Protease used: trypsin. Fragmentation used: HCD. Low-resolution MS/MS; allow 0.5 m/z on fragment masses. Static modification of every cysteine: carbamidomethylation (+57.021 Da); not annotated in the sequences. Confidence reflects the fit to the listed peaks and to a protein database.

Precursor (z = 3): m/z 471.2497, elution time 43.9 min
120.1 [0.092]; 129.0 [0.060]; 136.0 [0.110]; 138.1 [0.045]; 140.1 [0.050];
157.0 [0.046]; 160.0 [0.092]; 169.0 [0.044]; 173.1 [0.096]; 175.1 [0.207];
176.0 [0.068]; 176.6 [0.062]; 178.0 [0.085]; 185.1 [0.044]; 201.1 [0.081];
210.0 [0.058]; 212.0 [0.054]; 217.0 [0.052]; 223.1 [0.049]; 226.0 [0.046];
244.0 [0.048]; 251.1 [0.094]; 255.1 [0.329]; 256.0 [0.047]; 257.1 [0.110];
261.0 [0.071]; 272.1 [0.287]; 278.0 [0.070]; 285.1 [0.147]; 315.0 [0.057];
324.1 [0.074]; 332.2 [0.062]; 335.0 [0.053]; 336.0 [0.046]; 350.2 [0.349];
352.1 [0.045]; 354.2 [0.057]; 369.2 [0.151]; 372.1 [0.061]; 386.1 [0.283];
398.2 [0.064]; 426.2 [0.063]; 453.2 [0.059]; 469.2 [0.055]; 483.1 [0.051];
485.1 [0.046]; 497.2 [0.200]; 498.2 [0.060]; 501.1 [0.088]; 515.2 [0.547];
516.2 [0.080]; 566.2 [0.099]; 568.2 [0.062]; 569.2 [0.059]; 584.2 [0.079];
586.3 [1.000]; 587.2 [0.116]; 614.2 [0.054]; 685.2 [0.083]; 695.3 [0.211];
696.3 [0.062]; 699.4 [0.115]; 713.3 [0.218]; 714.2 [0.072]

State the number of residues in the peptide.
12 residues long.

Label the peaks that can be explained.
mz,ion
175.1,y_1
272.1,y_2
386.1,y_3
515.2,y_4
586.3,y_5
699.4,y_6
497.2,b_4
584.2,b_5
713.3,b_6
255.1,y_2-NH3
369.2,y_3-NH3
332.2,b_3-H2O
566.2,b_5-H2O
695.3,b_6-H2O
185.1,a_2
350.2,b_3 or y_6 2+
120.1,imm. F
516.2,y_4 M+1
587.2,y_5 M+1
696.3,b_6-H2O M+1
714.2,b_6 M+1

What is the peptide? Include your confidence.
VLHFSEIAENPR
Confidence: very high

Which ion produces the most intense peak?
The ion at m/z 586.3 is y_5, corresponding to the last 5 residues (AENPR), charge 1+.